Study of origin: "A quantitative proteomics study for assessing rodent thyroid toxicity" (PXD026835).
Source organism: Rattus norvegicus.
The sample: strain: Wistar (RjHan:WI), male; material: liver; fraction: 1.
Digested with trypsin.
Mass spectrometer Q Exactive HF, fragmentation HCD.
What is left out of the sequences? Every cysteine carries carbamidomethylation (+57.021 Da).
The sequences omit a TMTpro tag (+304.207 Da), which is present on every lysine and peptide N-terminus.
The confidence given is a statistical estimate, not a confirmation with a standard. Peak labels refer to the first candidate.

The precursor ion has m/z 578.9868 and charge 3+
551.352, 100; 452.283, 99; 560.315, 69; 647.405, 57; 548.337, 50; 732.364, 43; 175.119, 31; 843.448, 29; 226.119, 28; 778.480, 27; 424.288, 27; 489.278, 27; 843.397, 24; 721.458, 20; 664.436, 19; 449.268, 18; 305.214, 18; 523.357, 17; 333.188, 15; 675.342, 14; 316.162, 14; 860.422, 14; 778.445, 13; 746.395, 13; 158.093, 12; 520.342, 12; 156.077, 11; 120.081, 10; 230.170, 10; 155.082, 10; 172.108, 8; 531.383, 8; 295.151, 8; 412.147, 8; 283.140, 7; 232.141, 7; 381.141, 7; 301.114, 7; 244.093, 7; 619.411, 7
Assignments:
175.119: y1 +R
232.141: y2 +G
333.188: y3 +T
489.278: y5 +GV
560.315: y6 +A
675.342: y7 +D
732.364: y8 +G
860.422: y9 +Q
452.283: b1 +F
551.352: b2 +V
664.436: b3 +I
721.458: b4 +G
778.480: b5 +G
158.093: y1-NH3
316.162: y3-NH3
843.397: y9-NH3
424.288: a1
523.357: a2
155.082: internal GP
226.119: internal PQ
244.093: internal GDA
283.140: internal GPQ
301.114: internal QGD
120.081: F immonium
305.214: intact tag
Putative peptide: FVIGGPQGDAGVTGR (confidence 0.99)
Elemental formula: C70[13C]7H124N20[15N]2O23; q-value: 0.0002; From protein: S-adenosylmethionine synthase isoform type-1 (Mat1a, P13444); Protein's organism: Rattus norvegicus; Measured neutral mass: 1733.939 Da